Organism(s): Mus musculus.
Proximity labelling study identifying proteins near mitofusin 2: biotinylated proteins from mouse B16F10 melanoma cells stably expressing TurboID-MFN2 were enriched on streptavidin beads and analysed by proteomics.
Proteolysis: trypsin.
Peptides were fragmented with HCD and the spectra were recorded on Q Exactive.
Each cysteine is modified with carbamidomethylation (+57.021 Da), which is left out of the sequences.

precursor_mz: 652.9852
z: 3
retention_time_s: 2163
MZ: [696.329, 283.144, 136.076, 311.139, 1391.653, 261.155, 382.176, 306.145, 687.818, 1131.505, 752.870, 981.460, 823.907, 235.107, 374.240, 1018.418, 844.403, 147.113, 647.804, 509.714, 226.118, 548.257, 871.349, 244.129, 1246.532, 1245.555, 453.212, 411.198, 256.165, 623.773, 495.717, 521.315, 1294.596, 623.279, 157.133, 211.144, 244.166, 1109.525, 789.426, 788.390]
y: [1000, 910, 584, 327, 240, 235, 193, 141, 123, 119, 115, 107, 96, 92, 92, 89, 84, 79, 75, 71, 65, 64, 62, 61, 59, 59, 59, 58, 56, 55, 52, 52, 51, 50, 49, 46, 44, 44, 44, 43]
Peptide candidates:
* FYAALPGQQHCYFLNK	99%
Modifications: only the fixed ones
Elemental formula: C92H129N23O23S
Calculated monoisotopic mass: 1955.9352 Da
Error: -0.7 ppm
Share of listed intensity explained: 85%
Cleavages seen: 11 of 15
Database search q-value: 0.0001
Protein: Mediator of RNA polymerase II transcription subunit 1 (Med1, Q925J9)
Position in protein: 363-378
Taxon: Mus musculus
Order not shown by the fragments: F1-Y2, G7-Q8, C11-F13
What each peak is: 147.113 y(1) | 261.155 y(2) | 374.240 y(3) | 844.403 y(6) | 981.460 y(7) | 1109.525 y(8) | 1294.596 y(10) | 647.804 y(10)++ | 1391.653 y(11) | 696.329 y(11)++ | 752.870 y(12)++ | 788.390 y(13)++ | 823.907 y(14)++ | 311.139 b(2) | 382.176 b(3) | 453.212 b(4) | 244.129 y(2)-NH3 | 687.818 y(11)-NH3++ | 283.144 a(2) | 211.144 internal LP | 235.107 internal YA | 256.165 internal AAL | 306.145 internal YAA | 411.198 internal PGQQ | 548.257 internal PGQQH | 136.076 Imm-Y